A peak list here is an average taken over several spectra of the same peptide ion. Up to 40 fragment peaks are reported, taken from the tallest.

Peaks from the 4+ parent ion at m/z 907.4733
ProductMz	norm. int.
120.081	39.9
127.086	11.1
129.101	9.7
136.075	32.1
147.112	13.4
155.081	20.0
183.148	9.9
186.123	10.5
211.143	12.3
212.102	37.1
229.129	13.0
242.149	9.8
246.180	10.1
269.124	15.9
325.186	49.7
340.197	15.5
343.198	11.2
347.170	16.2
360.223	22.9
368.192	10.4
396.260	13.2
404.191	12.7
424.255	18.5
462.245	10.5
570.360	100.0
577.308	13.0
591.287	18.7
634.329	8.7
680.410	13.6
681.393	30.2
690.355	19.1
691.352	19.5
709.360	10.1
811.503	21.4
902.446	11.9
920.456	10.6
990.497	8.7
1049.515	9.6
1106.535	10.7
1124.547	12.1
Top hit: GPGGVGGLGGPGGFGPGGYPGGIHEVSVNQSLLQPLNVK (good, 90%)
Elemental formula: C162H252N46O49 | Theoretical neutral mass: 3625.8641 Da | Share of listed intensity explained: 86%
Ions assigned: 120.081 is imm F | 127.086 is a2 | 129.101 is y1-H2O | 136.075 is imm Y | 147.112 is y1 | 155.081 is b2 | 183.148 is internal PL-CO | 211.143 is internal PL | 212.102 is b3 | 242.149 is internal LQ | 246.180 is y2 | 269.124 is b4 | 325.186 is internal PLN | 340.197 is a5 | 343.198 is y3-NH3 | 360.223 is y3 | 368.192 is b5 | 424.255 is internal PLNV | 462.245 is internal PGGIH | 570.360 is y5 | 577.308 is b8-H2O | 591.287 is internal PGGIHE | 634.329 is b9-H2O | 681.393 is y6-NH3 | 691.352 is b10-H2O | 709.360 is b10 | 811.503 is y7 | 902.446 is b13-H2O | 920.456 is b13 | 1049.515 is b14-H2O | 1106.535 is b15-H2O | 1124.547 is b15

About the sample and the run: The sample was taken from Homo sapiens. Frag. method: HCD.